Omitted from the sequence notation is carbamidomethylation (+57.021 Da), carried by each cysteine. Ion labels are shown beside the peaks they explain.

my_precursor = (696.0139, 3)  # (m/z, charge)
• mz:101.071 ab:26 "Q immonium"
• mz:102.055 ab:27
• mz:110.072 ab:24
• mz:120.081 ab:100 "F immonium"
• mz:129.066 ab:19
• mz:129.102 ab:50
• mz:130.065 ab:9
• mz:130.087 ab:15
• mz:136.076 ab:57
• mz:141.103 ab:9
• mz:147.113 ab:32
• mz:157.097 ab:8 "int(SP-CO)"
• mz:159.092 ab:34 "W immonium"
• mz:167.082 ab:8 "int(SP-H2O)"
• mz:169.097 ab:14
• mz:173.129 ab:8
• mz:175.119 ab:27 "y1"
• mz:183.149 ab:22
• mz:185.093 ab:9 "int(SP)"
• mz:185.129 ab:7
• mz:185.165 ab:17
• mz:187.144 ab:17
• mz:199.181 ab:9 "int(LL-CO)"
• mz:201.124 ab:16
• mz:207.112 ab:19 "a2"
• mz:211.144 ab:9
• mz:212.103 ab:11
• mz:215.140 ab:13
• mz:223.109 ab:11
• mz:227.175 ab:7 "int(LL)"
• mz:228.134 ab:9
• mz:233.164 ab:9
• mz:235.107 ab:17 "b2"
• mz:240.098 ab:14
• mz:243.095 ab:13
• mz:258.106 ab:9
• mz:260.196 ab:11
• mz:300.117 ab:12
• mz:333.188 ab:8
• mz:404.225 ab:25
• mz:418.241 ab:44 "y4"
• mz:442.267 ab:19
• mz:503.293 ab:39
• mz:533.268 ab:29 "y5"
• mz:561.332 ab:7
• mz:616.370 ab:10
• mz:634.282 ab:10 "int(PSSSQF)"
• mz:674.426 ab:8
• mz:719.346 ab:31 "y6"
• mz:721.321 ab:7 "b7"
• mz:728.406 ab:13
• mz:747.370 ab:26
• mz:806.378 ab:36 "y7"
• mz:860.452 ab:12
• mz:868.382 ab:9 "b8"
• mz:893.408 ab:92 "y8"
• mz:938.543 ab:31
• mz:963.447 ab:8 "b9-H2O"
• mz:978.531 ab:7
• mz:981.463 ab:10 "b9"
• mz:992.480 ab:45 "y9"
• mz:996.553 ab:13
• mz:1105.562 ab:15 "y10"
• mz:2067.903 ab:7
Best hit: FSPSSSQFLLVSSWDGSVR [firm, 99%]
Modifications: none
Chemical formula: C94H140N24O30
Calculated mass: 2085.0167 Da
Error: +1.5 ppm
Share of listed intensity explained: 46%
Organism: Danio rerio
Measured neutral mass: 2085.020 Da
Order taken from the database: F1-S2, P3-Q7, G16-V18

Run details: This one is from Danio rerio. Recorded for this sample: material: larval heads. Digestion: trypsin. Analysis was carried out on Q Exactive. Multiply charged fragments may be listed at their singly charged m/z, since the data were charge-deconvoluted.